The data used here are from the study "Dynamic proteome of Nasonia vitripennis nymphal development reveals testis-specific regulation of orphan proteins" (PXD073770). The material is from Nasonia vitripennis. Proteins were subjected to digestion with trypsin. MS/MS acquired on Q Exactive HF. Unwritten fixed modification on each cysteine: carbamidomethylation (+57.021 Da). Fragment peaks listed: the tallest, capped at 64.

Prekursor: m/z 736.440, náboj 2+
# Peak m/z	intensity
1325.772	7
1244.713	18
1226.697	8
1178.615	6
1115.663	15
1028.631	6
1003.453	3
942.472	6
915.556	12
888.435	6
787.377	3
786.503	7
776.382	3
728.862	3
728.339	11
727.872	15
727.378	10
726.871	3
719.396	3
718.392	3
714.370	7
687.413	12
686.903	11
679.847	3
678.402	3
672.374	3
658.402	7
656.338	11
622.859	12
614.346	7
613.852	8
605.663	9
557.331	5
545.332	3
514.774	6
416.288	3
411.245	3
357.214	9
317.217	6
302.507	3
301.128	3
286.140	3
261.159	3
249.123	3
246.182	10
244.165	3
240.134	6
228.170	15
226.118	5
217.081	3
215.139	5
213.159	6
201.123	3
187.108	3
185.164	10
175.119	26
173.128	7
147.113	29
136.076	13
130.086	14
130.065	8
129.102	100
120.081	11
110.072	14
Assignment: VKESIEKLEVAVK, probability 0.99
Elemental formula: C66H118N16O21
Calculated monoisotopic mass: 1470.8657 Da
Matched intensity: 54%
Protein's organism: Nasonia vitripennis
Labelled peaks: y1-H2O 129.102, y1-NH3 130.086, y1 147.113, b2 228.170, y2 246.182, y3 317.217, b3 357.214, y4 416.288, y5 545.332, b5 557.331, b11(2+) 613.852, y11-NH3(2+) 614.346, y11(2+) 622.859, y6 658.402, y12-NH3(2+) 678.402, y12(2+) 686.903, y7 786.503, y8 915.556, y9 1028.631, y10 1115.663, b11 1226.697, y11 1244.713, b12 1325.772